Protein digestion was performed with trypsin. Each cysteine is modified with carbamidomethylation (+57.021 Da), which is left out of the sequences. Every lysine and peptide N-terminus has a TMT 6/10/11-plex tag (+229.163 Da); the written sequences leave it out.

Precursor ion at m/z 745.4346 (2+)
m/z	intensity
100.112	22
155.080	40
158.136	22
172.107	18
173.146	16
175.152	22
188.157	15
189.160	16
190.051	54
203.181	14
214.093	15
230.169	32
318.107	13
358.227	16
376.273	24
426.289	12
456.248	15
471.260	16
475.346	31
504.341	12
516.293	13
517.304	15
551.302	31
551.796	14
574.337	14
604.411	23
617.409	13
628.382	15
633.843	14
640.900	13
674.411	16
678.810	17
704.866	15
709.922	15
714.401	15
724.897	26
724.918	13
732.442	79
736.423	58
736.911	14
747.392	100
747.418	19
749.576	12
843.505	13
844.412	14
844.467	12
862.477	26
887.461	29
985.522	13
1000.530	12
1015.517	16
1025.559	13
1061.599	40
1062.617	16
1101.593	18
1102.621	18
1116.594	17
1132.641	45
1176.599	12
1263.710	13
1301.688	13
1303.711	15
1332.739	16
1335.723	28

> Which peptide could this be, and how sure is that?
QASLEEQVK (very strong, 99%)

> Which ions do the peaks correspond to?
m/z 732.442: y4
m/z 736.423: prec-18(2+)
m/z 1132.641: y8
m/z 1061.599: y7
m/z 230.169: whole tag
m/z 475.346: y2
m/z 887.461: b6
m/z 376.273: y1
m/z 1015.517: b7
m/z 358.227: b1
m/z 736.911: prec-17(2+)
m/z 516.293: b3